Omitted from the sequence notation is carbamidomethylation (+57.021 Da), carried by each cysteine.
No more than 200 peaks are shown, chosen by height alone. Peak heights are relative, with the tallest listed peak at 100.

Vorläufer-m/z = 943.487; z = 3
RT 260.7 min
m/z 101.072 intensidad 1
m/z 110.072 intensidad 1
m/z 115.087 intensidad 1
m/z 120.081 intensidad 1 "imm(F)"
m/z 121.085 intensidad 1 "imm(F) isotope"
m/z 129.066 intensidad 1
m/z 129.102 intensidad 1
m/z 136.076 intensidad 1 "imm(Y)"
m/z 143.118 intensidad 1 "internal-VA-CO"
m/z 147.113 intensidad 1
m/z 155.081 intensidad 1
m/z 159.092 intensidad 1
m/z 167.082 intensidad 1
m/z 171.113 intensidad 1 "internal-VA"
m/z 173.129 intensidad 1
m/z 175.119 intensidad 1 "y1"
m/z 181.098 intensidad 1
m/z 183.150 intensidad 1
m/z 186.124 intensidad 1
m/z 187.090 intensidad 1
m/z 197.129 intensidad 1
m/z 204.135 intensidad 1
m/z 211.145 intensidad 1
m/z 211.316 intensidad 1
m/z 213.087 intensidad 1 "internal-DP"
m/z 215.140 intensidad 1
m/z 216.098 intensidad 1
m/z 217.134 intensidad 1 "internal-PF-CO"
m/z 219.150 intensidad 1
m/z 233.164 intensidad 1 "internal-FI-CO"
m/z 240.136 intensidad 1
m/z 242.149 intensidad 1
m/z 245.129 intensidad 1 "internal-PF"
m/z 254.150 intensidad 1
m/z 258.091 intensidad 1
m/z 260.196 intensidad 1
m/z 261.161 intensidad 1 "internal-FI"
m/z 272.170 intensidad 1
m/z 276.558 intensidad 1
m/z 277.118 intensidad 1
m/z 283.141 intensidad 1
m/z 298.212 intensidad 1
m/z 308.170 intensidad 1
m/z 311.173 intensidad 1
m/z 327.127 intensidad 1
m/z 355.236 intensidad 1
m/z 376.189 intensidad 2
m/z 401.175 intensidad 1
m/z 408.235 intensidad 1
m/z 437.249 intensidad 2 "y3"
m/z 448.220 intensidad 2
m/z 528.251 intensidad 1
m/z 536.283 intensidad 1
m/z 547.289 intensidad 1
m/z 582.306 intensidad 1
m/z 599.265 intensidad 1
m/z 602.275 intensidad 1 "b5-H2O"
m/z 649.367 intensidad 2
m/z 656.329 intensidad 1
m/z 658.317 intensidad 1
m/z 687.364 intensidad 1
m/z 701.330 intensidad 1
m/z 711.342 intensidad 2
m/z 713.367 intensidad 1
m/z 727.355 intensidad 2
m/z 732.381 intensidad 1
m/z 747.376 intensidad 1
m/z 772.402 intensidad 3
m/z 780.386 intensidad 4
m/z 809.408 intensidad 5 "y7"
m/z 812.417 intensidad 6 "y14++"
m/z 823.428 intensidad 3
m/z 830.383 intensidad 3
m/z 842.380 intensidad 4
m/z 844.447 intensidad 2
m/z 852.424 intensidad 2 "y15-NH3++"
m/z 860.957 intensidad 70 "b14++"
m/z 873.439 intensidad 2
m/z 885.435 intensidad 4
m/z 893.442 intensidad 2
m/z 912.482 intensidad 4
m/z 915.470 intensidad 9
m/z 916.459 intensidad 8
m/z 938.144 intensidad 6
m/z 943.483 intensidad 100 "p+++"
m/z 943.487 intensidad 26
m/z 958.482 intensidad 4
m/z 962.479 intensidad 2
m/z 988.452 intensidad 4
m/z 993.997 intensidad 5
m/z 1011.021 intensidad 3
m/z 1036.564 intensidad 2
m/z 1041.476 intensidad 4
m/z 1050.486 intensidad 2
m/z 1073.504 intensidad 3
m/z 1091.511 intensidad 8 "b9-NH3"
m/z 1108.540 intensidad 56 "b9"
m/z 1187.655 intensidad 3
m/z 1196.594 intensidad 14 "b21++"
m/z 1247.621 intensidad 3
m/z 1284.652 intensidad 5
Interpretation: RYENGFILDPFVLRPSDSVADVYR
Confidence: 90%
Alternatives: none found
Modifications: none | Formula: C129H194N34O38 | Bond coverage: 6 of 23 | Source protein: Inosine-5'-monophosphate dehydrogenase (Q4VRV8) | Location: 97-120 | Species: Toxoplasma gondii | Neutral mass: 2827.439 Da

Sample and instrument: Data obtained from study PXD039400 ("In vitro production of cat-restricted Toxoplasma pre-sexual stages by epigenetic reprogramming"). Organisms in this study: Homo sapiens and Toxoplasma gondii RH. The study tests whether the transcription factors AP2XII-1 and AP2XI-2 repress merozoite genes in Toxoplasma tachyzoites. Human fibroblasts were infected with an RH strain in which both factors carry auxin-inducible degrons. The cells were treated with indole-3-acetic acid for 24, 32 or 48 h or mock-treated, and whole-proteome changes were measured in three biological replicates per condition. The sample: strain: RH AP2XII-1 mAID / AP2XI-2 mAID; material: infected human foreskin fibroblast cells; genotype: AP2XII-1 and AP2XI-2 conditional double knockdown (auxin-inducible degron); treatment: indole-3-acetic acid (AP2 depletion); time: 48 h; medium: DMEM with 10% fetal bovine serum. Digested with trypsin. Instrument | Q Exactive HF.